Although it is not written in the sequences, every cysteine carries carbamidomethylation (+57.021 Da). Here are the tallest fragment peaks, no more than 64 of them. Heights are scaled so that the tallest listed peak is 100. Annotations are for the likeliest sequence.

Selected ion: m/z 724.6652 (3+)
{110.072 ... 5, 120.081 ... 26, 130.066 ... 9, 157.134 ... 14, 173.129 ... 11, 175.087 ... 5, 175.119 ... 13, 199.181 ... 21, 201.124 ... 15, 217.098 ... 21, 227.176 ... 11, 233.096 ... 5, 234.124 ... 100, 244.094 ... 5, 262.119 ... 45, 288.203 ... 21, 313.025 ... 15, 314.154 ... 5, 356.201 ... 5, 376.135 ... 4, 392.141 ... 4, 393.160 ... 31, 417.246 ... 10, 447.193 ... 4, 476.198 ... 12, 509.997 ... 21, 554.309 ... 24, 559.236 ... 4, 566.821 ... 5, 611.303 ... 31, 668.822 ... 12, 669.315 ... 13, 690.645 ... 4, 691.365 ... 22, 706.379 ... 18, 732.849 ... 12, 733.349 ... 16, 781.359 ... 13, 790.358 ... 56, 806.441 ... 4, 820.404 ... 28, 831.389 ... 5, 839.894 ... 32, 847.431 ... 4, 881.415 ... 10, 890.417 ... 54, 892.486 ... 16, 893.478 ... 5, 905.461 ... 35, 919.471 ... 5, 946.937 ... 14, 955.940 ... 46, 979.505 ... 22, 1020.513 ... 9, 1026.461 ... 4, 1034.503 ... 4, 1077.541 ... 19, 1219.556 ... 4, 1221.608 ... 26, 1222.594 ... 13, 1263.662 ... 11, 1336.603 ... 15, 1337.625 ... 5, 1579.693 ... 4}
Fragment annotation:
y1: 175.119
y2: 288.203
y3: 417.246
y4: 554.309
y5: 691.365
y6: 820.404
y7: 919.471
y8: 1020.513
y9: 1077.541
y11: 1221.608
y11++: 611.303
y12++: 668.822
y13++: 732.849
y14: 1579.693
y14++: 790.358
y15++: 839.894
y16++: 890.417
y17++: 955.940
b2: 262.119
b3: 393.160
y14-H2O++: 781.359
y15-NH3++: 831.389
y16-H2O++: 881.415
y17-H2O++: 946.937
b3-NH3: 376.135
b4-H2O: 476.198
a2: 234.124
internal TV-CO: 173.129
internal TV: 201.124
internal MT: 233.096
internal DQ: 244.094
internal MTVD: 447.193
Imm-H: 110.072
Imm-F: 120.081
y13++ isotope: 733.349
Leading candidate: NFMTVDQDGSGTVEHHELR
How sure: high, 99%
Lower-ranked matches: -
Modifications: none
Monoisotopic mass: 2170.9702 Da
Error: +1.7 ppm
Matched intensity: 70%
Bonds covered: 16 of 18
Protein match: Grancalcin (GCA, P28676)
Species: Homo sapiens
Stretches of unproven order: N1-F2, G9-S10

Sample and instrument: Sample species: Homo sapiens. Precursors were fragmented using HCD.